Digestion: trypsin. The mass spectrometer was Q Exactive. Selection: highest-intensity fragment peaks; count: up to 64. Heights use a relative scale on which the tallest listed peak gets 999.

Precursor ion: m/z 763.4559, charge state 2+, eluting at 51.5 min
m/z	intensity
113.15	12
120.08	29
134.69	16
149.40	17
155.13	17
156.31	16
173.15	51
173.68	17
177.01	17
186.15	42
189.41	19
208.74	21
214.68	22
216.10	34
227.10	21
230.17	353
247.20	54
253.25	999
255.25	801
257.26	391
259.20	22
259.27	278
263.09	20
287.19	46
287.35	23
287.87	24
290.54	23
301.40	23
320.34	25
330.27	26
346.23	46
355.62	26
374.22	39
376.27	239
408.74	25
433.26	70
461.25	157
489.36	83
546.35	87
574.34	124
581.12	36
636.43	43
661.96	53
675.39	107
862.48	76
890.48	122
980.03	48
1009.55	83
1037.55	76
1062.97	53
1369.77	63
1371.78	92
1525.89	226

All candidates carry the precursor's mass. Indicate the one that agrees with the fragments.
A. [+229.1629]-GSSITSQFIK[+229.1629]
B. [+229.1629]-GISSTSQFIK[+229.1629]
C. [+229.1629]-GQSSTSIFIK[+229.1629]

Select A ([+229.1629]-GSSITSQFIK[+229.1629]).

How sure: 99%
Fragment ions:
ion	m/z
Imm-F	120.08
whole tag	230.17
a1	259.20
b1	287.19
a2	346.23
b2	374.22
y1	376.27
a3	433.26
b3	461.25
y2	489.36
a4	546.35
b4	574.34
y3	636.43
b5	675.39
a7	862.48
b7	890.48
a8	1009.55
b8	1037.55